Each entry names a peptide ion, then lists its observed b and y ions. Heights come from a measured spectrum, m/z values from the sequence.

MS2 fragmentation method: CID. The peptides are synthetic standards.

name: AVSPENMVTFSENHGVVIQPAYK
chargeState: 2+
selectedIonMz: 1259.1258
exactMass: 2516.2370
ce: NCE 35
mzs: [381.213, 478.266, 484.240, 598.283, 606.325, 613.338, 719.409, 729.324, 800.857, 818.477, 828.392, 845.433, 894.968, 899.925, 917.545, 929.440, 960.488, 974.567, 1017.509, 1020.496, 1069.023, 1076.508, 1082.031, 1104.541, 1111.626, 1130.557, 1163.540, 1174.073, 1186.073, 1223.607, 1225.669, 1292.583, 1354.711, 1406.626, 1441.743, 1543.685, 1588.812, 1600.706, 1689.859, 1699.774, 1788.928, 1798.843, 1911.927, 1919.968]
intensities: [10, 619, 20, 10, 120, 30, 210, 60, 20, 400, 110, 30, 20, 20, 30, 50, 40, 410, 180, 30, 10, 110, 50, 40, 200, 999, 90, 709, 60, 50, 280, 50, 140, 80, 589, 280, 250, 70, 579, 330, 190, 270, 559, 60]
ann: ["y3", "y4", "b5", "b6", "y5", "y11++", "y6", "b7", "b15++", "y7", "b8", "y15++", "y16++", "b17++", "y8", "b9", "y17++", "y9", "y18++", "b19++", "b20++", "b10", "y19++", "b21++", "y10", "y20++", "b11", "y21++", "b22++", "y22++", "y11", "b12", "y12", "b13", "y13", "b14", "y14", "b15", "y15", "b16", "y16", "b17", "b18", "y17"]

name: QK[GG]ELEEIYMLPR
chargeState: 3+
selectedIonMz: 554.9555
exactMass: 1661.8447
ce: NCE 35
mzs: [175.119, 258.652, 272.172, 340.183, 371.204, 371.690, 385.256, 396.725, 436.211, 461.247, 492.753, 500.246, 516.296, 525.768, 574.285, 582.310, 613.330, 639.805, 646.831, 679.360, 696.347, 742.373, 767.900, 792.444, 871.416, 921.486, 984.500, 1147.563]
intensities: [20, 20, 260, 470, 20, 60, 659, 140, 140, 50, 879, 30, 909, 40, 400, 20, 20, 430, 30, 999, 280, 70, 20, 50, 240, 20, 200, 20]
ann: ["y1", "y4++", "y2", "y5++", "b2", "b5++", "y3", "y6++", "b6++", "y7++", "b7++", "b3", "y4", "y8++", "b8++", "y9++", "b4", "b9++", "y10++", "y5", "b10++", "b5", "y11++", "y6", "b6", "y7", "b7", "b8"]

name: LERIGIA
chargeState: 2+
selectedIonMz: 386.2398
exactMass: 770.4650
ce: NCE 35
mzs: [203.139, 243.134, 260.160, 285.174, 341.716, 373.245, 399.235, 512.319, 529.346, 569.341, 658.388, 682.425]
intensities: [82, 285, 41, 61, 999, 143, 224, 224, 693, 530, 204, 693]
ann: ["y2", "b2", "y3", "b5++", "b6++", "y4", "b3", "b4", "y5", "b5", "y6", "b6"]

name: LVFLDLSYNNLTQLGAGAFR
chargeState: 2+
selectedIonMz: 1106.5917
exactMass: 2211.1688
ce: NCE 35
mzs: [322.187, 360.228, 393.224, 450.246, 473.312, 521.283, 578.305, 588.339, 691.389, 701.423, 788.455, 819.447, 870.439, 920.495, 926.981, 951.519, 1000.515, 1033.579, 1065.562, 1147.622, 1179.604, 1261.665, 1292.688, 1393.736, 1424.728, 1511.760, 1521.795, 1624.844, 1634.879, 1691.900, 1739.871, 1762.937, 1819.959, 1890.996]
intensities: [60, 20, 40, 250, 30, 170, 999, 110, 839, 110, 100, 440, 10, 729, 30, 90, 160, 200, 130, 350, 110, 440, 320, 160, 310, 370, 260, 90, 500, 90, 70, 150, 30, 70]
ann: ["y2", "b3", "y3", "y4", "b4", "y5", "y6", "b5", "y7", "b6", "b7", "y8", "y16++", "y9", "y17++", "b8", "y18++", "y10", "b9", "y11", "b10", "y12", "b11", "b12", "y13", "y14", "b13", "y15", "b14", "b15", "y16", "b16", "b17", "b18"]

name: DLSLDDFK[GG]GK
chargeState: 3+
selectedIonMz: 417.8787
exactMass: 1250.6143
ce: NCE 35
mzs: [204.134, 229.118, 297.174, 316.150, 354.687, 412.201, 446.272, 468.743, 512.259, 593.341, 659.288, 823.394]
intensities: [60, 170, 30, 30, 20, 60, 50, 160, 999, 20, 10, 40]
ann: ["y2", "b2", "y4++", "b3", "y5++", "y6++", "y3", "y7++", "y8++", "y4", "b6", "y6"]